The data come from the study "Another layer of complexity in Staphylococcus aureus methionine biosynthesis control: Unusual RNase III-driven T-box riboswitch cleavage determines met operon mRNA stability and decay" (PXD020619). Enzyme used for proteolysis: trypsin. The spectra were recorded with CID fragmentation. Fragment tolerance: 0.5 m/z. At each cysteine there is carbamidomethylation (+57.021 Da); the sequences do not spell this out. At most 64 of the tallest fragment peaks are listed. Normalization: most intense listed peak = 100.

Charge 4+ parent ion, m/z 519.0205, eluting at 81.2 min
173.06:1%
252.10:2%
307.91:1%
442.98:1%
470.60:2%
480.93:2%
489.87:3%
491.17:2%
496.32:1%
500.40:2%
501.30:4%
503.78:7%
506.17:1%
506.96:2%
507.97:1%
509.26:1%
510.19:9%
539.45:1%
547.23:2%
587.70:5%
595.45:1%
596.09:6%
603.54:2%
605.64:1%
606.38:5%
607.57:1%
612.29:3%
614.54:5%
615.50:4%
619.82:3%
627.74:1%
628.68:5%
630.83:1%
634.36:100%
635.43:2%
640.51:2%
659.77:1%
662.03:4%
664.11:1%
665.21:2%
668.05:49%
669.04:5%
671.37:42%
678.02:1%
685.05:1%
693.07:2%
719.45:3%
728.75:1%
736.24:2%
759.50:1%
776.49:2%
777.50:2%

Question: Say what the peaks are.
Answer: 606.38 is y5; 719.45 is y6; 489.87 is y8^2+; 634.36 is y16^3+; 612.29 is b11^2+; 668.05 is y17^3+ or y11^2+; 607.57 is y5 13C

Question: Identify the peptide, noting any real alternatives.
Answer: {"ATDNSIK(+8)EIDQMIADK(+8)EK(+8)": "confident"}

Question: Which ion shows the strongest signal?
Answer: The signal at m/z 634.36 corresponds to y16^3+, namely the last 16 residues (DNSIKEIDQMIADKEK), charge 3+.

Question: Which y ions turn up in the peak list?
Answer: y5, y6, y8 and y16.

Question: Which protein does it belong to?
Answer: Ribosome-recycling factor (frr, A6QGF9), residues 162 to 179.